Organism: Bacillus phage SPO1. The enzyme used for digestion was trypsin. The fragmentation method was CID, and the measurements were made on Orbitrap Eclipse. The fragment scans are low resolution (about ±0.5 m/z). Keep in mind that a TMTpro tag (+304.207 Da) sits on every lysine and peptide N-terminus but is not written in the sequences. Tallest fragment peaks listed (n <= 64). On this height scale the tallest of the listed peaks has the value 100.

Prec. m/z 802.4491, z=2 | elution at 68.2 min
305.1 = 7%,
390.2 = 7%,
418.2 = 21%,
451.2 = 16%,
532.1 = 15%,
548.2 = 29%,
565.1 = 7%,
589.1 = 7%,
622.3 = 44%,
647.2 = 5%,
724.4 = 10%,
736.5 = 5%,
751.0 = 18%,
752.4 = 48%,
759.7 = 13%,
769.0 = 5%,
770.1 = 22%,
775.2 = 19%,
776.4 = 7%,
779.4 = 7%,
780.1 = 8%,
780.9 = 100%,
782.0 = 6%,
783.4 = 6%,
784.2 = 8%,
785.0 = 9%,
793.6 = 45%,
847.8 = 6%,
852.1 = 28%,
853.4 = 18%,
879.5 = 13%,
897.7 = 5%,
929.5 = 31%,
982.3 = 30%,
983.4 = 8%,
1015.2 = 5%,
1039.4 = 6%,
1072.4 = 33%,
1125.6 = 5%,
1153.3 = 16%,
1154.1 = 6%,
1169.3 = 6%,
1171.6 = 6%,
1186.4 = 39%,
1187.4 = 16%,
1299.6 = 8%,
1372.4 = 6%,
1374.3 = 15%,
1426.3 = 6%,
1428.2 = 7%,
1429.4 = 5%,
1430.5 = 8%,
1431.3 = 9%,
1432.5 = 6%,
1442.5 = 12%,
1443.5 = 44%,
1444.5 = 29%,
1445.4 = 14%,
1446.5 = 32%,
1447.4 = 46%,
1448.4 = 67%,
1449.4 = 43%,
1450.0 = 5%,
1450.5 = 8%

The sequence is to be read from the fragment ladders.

From precursor m/z 802.4491 and charge 2+, the neutral mass comes to 1602.884 Da.

Here is the y series, read from the C-terminus and starting from water plus a proton (19.018):
y1 451.2: +432.2 = K(+304.21)
y2 565.1: +113.9 = N
y3 622.3: +57.2 = G
y4 751.0: +128.7 = E
y5 852.1: +101.1 = T
y6 1015.2: +163.1 = Y
y7 1072.4: +57.2 = G
y8 1186.4: +114.0 = N
Remainder from the last y ion to MH+: 417.5 = L/I with the terminal +304.21

b series from the N-terminal end, starting value H+ (1.007):
b1 418.2: +417.2 = L/I with the terminal +304.21
b2 532.1: +113.9 = N
b3 589.1: +57.0 = G
b4 752.4: +163.3 = Y
b5 853.4: +101.0 = T
b6 982.3: +128.9 = E
b7 1039.4: +57.1 = G
b8 1153.3: +113.9 = N
From the final b ion to the full peptide (MH+, water subtracted): 432.6 = K(+304.21)

Matched to LNGYTEGNK, 1602.886 Da calc. The masses do not tell L from I, so that choice is not read from the ladders.

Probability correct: 99%
Fragment ions:
m/z 451.2: y1
m/z 565.1: y2
m/z 622.3: y3
m/z 751.0: y4
m/z 852.1: y5
m/z 1015.2: y6
m/z 1072.4: y7
m/z 1186.4: y8
m/z 418.2: b1
m/z 532.1: b2
m/z 589.1: b3
m/z 752.4: b4
m/z 853.4: b5
m/z 982.3: b6
m/z 1039.4: b7
m/z 1153.3: b8
m/z 548.2: y2-NH3
m/z 390.2: a1
m/z 793.6: prec-H2O(2+)
m/z 983.4: b6 isotope
m/z 1154.1: b8 isotope
m/z 1187.4: y8 isotope